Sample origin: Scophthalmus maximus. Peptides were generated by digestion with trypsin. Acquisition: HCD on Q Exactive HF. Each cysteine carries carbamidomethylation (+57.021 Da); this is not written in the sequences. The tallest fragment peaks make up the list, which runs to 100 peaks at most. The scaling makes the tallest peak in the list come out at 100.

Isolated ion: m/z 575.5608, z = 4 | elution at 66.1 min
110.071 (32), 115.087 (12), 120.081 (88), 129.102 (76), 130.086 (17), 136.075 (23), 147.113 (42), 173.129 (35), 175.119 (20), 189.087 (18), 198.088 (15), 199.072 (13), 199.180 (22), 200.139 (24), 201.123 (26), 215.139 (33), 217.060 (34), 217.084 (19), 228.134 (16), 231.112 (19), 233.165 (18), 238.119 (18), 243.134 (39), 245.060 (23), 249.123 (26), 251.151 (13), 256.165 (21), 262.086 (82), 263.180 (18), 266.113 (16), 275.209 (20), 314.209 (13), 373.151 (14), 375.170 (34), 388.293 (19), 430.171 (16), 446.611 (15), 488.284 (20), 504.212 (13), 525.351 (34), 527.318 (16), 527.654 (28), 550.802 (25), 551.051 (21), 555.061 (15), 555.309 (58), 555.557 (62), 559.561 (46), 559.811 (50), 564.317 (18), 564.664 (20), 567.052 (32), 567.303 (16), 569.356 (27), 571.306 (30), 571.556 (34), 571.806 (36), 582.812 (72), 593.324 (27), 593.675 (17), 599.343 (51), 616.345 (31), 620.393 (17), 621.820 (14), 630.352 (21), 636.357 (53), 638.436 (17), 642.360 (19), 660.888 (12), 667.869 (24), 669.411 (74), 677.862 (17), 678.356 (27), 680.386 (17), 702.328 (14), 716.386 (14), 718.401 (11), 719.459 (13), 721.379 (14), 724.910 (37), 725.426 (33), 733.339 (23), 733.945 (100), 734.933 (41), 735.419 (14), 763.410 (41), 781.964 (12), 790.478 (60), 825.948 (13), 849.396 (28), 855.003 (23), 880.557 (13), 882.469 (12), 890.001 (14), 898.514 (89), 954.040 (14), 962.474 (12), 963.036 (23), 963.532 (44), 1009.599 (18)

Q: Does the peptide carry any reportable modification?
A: Yes, the peptide bears oxidation on M1.

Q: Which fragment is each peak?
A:
110.07  imm(H)
129.10  y1-18
130.09  y1-17
147.11  y1
198.09  b2-64
245.06  b2-17
262.09  b2
263.18  y4^2
275.21  y2
375.17  b3
388.29  y3
446.61  y11^3
504.21  b4
525.35  y4
527.32  y13^3
527.65  y13^3 13C
559.56  prec-64^4
559.81  prec-64^4 13C
569.36  y9^2
571.31  prec-17^4
571.56  prec-17^4 13C
571.81  prec-17^4 13C2
599.34  y15^3
638.44  y5
642.36  y16^3
669.41  y11^2
725.43  y12-17^2
733.95  y12^2
781.96  y13-17^2
790.48  y13^2
855.00  y14^2
880.56  y7
890.00  y15-17^2
898.51  y15^2
954.04  y16-18^2
963.04  y16^2
963.53  y16^2 13C
1009.60  y8

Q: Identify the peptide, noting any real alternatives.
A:
- M(+15.99)NLESEIESLKEELIHLKK 99%

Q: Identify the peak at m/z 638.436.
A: m/z 638.436 is identified as y5, representing the last 5 residues (IHLKK), charge 1+.

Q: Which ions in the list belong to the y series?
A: y1, y2, y3, y4, y5, y7, y8, y9, y11, y12, y13, y14, y15 and y16.